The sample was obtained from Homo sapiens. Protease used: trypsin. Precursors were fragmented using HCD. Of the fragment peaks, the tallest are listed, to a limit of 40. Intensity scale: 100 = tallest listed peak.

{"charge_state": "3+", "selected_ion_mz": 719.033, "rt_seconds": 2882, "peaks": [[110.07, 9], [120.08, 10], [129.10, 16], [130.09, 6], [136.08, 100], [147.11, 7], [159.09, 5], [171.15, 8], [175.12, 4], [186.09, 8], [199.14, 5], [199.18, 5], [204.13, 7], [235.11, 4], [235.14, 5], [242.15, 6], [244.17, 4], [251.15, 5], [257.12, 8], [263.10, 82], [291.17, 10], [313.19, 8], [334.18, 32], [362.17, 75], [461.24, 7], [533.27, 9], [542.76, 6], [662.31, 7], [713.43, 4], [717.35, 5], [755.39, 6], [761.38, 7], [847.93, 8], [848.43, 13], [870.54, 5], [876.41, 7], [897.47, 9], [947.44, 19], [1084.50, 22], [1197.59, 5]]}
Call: [+42.0106]-GYVVGQALQLHADVENQSGK, near certain
Modifications: acetylation on the N-terminus
Monoisotopic mass: 2154.0705 Da
Bond coverage: 15 of 19
Species: Homo sapiens
Neutral mass: 2154.077 Da
Fragment matches: 147.11 = y1; 204.13 = y2; 291.17 = y3; 533.27 = y5; 662.31 = y6; 761.38 = y7; 876.41 = y8; 947.44 = y9; 1084.50 = y10; 542.76 = y10++; 1197.59 = y11; 755.39 = y14++; 847.93 = y16++; 897.47 = y17++; 263.10 = b2; 362.17 = b3; 461.24 = b4; 717.35 = b7; 129.10 = y1-H2O; 130.09 = y1-NH3; 235.11 = a2; 334.18 = a3; 171.15 = int(VV-CO); 186.09 = int(GQ); 199.14 = int(VV); 242.15 = int(LQ); 251.15 = int(LH); 257.12 = int(GQA); 313.19 = int(QAL); 110.07 = imm. H; 136.08 = imm. Y; 848.43 = y16++ M+1